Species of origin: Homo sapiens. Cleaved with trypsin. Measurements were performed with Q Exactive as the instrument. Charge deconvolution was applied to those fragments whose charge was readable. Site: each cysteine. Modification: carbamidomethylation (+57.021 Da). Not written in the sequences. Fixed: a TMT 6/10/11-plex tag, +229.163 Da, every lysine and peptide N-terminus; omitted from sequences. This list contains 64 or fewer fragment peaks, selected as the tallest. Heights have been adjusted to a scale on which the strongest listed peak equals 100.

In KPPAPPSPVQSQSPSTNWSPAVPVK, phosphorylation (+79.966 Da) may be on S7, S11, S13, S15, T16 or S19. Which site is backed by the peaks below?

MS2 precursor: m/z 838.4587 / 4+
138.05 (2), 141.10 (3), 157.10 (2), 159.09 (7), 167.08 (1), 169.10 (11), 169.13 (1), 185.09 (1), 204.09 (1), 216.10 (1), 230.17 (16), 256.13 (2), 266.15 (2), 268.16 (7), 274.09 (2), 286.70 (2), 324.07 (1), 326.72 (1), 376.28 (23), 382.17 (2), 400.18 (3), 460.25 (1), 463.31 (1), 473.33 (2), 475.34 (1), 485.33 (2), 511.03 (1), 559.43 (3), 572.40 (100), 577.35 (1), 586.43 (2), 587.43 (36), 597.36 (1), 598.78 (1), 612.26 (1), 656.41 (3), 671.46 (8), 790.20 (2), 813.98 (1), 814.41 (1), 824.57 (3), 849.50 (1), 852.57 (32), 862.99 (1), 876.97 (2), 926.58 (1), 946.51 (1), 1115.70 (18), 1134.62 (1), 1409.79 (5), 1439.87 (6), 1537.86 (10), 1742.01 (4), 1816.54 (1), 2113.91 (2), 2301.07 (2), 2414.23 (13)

Modification site S7, peptide KPPAPPS[+79.9663]PVQSQSPSTNWSPAVPVK. Ion(s) b9 at 1409.79 and b10 at 1537.86: match for S7, no match for S11. Compatible with b12^2 at 876.97, b9 at 1409.79 and b10 at 1537.86: S7. Not compatible: S13. ion(s): b12^2 at 876.97, b9 at 1409.79 and b10 at 1537.86 | fits: S7 | does not fit: S15.

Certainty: 99%
Marked peaks: y1 376.28; y2 475.34; y3 572.40; y3^2 286.70; y4 671.46; y7 926.58; b1 587.43; b4 852.57; b9 1409.79; b10 1537.86; b12^2 876.97; b7-98 1115.70; b9-98^2 656.41; b10-98 1439.87; b13-98 1742.01; a1 559.43; a4 824.57; internal PA-28 141.10; internal SP-28 157.10; internal SP-18 167.08; internal PA 169.10; internal SP 185.09; internal QS 216.10; internal SPA 256.13; internal PPA 266.15; internal PAV 268.16; internal SQSP 400.18; internal PPAPP 460.25; Imm-W 159.09; tag ion 230.17